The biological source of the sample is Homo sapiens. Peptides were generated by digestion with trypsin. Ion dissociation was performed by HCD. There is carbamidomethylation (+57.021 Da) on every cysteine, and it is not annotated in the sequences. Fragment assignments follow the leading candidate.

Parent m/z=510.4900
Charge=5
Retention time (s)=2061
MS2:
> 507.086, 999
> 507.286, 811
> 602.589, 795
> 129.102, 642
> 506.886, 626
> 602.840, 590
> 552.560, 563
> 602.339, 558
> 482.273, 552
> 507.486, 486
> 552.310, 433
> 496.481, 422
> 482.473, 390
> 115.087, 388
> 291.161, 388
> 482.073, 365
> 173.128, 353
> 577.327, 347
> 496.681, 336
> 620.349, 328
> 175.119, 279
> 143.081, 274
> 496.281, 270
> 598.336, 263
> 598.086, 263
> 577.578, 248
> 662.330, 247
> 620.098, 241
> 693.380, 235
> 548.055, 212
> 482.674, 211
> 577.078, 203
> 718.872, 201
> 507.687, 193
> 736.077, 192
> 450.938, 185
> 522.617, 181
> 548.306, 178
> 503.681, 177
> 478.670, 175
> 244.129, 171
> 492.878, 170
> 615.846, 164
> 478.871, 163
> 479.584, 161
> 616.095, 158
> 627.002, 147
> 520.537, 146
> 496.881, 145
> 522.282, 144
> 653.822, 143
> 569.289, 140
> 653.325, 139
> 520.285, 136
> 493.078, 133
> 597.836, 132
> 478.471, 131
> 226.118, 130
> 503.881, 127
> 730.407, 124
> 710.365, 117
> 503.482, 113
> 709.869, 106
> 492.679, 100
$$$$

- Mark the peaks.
  115.087 → a2
143.081 → b2
175.119 → y1
226.118 → b3-H2O
244.129 → b3
291.161 → y4 2+
479.584 → y11 3+
482.073 → y20 5+
482.273 → y20 5+ 13C
482.473 → y20 5+ 13C2
482.674 → y20 5+ 13C3
496.281 → y21 5+
496.481 → y21 5+ 13C
496.681 → y21 5+ 13C2
496.881 → y21 5+ 13C3
506.886 → parent-H2O 5+
507.086 → parent-NH3 5+
507.286 → parent-NH3 5+ 13C
507.486 → parent-NH3 5+ 13C2
507.687 → parent-NH3 5+ 13C3
522.282 → y12 3+
522.617 → y12 3+ 13C
569.289 → y9 2+
627.002 → y15 3+
653.325 → y10-H2O 2+
653.822 → y10-NH3 2+
662.330 → y10 2+
693.380 → y17 3+
709.869 → y11-H2O 2+
710.365 → y11-NH3 2+
718.872 → y11 2+
736.077 → y18 3+

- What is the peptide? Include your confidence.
  AATVKAKTNVKLWGIDRDSYRR
Estimated confidence: 99%